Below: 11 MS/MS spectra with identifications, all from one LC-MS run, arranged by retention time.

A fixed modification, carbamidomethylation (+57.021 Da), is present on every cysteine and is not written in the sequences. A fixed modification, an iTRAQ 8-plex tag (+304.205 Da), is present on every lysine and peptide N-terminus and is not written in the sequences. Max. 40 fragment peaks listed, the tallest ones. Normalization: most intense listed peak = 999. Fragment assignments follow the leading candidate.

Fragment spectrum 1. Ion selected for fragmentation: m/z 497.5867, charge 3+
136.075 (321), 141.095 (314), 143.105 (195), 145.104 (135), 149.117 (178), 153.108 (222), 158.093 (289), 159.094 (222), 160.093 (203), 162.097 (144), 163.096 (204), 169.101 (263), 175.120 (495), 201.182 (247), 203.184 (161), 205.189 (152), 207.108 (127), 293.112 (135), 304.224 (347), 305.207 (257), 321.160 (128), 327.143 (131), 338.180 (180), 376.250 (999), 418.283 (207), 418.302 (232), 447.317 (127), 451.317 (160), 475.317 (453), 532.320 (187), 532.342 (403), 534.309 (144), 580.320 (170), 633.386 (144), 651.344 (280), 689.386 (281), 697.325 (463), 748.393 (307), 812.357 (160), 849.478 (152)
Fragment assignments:
- 136.075: imm. Y
- 158.093: y1-NH3
- 175.120: y1
- 321.160: y2-NH3
- 338.180: y2
- 418.302: b1
- 532.342: b2
- 697.325: y6
- 812.357: y7
Top candidate: INFDSNSAYR (confidence 0.99)

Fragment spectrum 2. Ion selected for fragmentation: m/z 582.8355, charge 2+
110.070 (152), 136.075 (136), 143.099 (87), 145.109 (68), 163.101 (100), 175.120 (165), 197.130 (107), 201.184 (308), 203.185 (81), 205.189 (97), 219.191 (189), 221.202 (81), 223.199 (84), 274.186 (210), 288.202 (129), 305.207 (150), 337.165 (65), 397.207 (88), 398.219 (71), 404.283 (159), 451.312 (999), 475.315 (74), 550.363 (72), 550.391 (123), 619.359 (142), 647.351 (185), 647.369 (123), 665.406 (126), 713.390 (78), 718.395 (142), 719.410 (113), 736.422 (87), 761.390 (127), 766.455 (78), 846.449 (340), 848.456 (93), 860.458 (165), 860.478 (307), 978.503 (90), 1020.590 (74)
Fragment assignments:
- 175.120: y1
- 288.202: y2
- 337.165: y5-NH3++
- 404.283: b1
- 475.315: b2
- 761.390: y6
Top candidate: VASWELR (confidence 0.90)

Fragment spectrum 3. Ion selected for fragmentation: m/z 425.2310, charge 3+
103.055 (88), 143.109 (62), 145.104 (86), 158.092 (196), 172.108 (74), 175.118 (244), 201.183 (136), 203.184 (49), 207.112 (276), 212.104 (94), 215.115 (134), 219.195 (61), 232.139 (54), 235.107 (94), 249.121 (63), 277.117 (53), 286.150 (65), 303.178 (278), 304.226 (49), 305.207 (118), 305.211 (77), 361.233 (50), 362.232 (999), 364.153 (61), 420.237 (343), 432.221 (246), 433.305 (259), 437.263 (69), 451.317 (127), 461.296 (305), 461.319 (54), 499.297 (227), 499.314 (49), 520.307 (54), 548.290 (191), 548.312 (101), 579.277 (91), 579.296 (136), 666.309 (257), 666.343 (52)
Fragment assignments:
- 158.092: y1-NH3
- 175.118: y1
- 207.112: int FS-CO
- 215.115: y2-NH3
- 232.139: y2
- 235.107: int FS
- 249.121: int FE-CO
- 277.117: int FE
- 286.150: y3-NH3
- 303.178: y3
- 305.211: intact tag
- 362.232: b1
- 432.221: y4
- 433.305: a2
- 461.296: b2
- 579.296: y5
- 666.309: y6
Top candidate: GVFSFEAGR (confidence 0.99)

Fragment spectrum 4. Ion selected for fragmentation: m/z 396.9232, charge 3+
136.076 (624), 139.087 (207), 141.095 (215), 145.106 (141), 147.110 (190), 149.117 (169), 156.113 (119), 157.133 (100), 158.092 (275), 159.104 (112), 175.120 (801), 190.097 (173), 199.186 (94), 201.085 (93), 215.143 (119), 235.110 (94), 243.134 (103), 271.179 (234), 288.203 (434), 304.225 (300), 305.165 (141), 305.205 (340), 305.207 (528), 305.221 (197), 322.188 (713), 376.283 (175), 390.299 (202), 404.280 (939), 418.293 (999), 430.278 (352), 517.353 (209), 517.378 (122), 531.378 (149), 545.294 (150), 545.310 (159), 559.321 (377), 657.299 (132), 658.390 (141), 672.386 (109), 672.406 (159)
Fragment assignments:
- 158.092: y1-NH3
- 175.120: y1
- 271.179: y2-NH3
- 288.203: y2
- 376.283: a1
- 404.280: b1
- 430.278: y4
- 559.321: y5
- 672.406: y6
Top candidate: VLLEAAIR (confidence 0.99)

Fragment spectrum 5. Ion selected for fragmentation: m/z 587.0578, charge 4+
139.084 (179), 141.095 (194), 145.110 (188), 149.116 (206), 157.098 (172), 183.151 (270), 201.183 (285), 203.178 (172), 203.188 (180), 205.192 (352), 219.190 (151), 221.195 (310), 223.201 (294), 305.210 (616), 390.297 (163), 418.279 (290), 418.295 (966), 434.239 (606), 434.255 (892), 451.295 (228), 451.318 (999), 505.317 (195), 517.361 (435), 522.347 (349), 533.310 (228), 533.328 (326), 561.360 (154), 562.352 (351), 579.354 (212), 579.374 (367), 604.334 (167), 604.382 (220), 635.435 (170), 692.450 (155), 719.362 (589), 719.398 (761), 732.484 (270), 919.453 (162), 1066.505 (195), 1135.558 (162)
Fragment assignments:
- 305.210: intact tag
- 434.255: b1
- 451.318: y1
- 533.328: b2
- 562.352: y2-NH3
- 579.374: y2
- 692.450: y3
- 719.398: b4
- 919.453: b6-H2O
- 1066.505: b7
Top candidate: EVADMSECVGSALIQK (confidence 0.90)

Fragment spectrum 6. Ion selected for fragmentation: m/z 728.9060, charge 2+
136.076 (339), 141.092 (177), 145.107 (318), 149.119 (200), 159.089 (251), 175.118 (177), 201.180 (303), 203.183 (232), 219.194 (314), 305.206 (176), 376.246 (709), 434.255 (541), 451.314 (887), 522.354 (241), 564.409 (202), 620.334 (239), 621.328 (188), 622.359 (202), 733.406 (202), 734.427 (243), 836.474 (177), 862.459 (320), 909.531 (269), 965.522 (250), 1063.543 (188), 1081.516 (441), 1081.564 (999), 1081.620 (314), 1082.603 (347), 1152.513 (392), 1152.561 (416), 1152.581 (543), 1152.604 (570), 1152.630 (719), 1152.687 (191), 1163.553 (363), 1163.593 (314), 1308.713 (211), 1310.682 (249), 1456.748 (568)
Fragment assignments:
- 136.076: imm. Y
- 175.118: y1
- 376.246: b1
- 621.328: y5
- 734.427: y6
- 836.474: b5
- 965.522: b6
- 1063.543: y9-H2O
- 1081.564: y9
Top candidate: APSYIEIFGR (confidence 0.98)

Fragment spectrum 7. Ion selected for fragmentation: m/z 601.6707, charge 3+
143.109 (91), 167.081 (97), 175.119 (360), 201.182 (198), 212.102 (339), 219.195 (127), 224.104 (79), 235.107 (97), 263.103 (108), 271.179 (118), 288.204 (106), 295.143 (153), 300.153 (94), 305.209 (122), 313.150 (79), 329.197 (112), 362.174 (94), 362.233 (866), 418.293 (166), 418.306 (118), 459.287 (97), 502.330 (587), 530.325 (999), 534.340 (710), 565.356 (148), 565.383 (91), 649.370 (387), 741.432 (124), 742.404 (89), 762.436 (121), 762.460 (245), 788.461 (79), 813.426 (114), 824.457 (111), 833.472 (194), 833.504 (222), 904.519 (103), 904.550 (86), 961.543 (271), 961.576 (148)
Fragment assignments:
- 175.119: y1
- 329.197: y3
- 418.293: b1
- 565.356: b2
- 788.461: b5-H2O
- 813.426: y8
Top candidate: LFPGSLAAVAQDGPR (confidence 0.90)

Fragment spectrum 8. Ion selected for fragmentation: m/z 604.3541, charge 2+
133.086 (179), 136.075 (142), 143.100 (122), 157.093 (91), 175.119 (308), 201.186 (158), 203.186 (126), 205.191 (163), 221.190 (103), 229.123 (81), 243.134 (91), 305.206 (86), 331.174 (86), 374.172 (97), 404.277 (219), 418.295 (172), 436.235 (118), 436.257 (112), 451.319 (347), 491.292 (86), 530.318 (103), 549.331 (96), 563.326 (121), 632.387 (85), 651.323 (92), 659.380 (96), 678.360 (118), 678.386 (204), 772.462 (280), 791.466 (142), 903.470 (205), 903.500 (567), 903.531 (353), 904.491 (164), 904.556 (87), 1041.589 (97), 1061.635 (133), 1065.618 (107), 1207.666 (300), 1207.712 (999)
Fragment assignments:
- 175.119: y1
- 436.257: b1
- 549.331: b2
- 659.380: y5
- 678.386: b3
- 772.462: y6
- 791.466: b4
- 904.556: b5
- 1207.712: p
Top candidate: MLEILER (confidence 0.99)

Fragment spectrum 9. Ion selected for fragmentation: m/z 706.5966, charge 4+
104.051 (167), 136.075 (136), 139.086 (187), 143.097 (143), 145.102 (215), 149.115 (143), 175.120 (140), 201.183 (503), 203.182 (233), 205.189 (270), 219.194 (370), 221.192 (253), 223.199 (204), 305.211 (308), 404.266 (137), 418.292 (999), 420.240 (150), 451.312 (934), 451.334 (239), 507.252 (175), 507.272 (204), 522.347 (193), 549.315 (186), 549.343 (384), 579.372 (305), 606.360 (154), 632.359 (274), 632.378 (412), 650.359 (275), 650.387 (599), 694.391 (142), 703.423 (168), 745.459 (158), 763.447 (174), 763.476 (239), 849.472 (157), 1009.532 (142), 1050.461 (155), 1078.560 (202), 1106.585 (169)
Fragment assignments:
- 104.051: imm. M
- 305.211: intact tag
- 418.292: b1
- 451.312: y1
- 522.347: y2
- 549.343: b2
- 579.372: y3
- 632.378: b3-H2O
- 650.387: b3
- 694.391: y4
- 745.459: b4-H2O
- 763.476: b4
- 1009.532: b6
- 1078.560: b7-H2O
Top candidate: LMTIMDSMNDQELDSTDGAK (confidence 0.90)

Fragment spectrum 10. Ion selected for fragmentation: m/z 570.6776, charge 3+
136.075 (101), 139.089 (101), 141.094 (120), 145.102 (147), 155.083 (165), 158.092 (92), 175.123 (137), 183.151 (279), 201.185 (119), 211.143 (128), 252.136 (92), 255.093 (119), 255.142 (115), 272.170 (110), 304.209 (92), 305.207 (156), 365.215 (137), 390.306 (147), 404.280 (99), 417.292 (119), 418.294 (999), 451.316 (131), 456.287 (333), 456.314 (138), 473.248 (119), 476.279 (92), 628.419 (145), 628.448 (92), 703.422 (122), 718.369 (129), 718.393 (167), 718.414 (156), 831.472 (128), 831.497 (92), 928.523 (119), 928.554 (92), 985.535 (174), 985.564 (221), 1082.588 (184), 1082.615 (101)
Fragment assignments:
- 158.092: y1-NH3
- 211.143: int PL
- 255.142: y2-NH3
- 272.170: y2
- 365.215: int PLPG
- 390.306: a1
- 418.294: b1
- 456.287: y4
- 628.419: b3
- 718.393: y6
- 831.472: y7
- 928.523: y8
- 985.535: y9
- 1082.588: y10
Top candidate: IPLPGPLFDALPR (confidence 0.99)

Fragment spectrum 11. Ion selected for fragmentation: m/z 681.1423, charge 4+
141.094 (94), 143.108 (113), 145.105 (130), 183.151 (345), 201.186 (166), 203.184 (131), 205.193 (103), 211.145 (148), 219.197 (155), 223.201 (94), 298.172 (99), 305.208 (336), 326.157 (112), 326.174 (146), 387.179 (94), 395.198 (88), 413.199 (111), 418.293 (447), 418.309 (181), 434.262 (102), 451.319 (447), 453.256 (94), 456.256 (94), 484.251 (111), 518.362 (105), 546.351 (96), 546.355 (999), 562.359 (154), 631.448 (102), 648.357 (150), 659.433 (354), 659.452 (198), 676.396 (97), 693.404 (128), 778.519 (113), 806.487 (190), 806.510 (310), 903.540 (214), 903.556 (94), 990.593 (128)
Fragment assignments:
- 183.151: int PI-CO
- 211.145: int PI
- 418.293: b1
- 451.319: y1
- 518.362: a2
- 546.355: b2
- 562.359: y2-NH3
- 631.448: a3
- 659.433: b3
- 676.396: y3-NH3
- 806.510: b4
- 903.556: b5
- 990.593: y6
Top candidate: IQIFPIDSAIDTISPLNQK (confidence 0.90)

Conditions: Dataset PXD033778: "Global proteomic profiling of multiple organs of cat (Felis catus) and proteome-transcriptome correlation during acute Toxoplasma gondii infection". The sample under study is from Felis catus. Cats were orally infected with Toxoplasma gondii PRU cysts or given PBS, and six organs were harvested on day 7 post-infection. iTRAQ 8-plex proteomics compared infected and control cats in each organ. Protein cleavage by trypsin. Which instrument? TripleTOF 5600.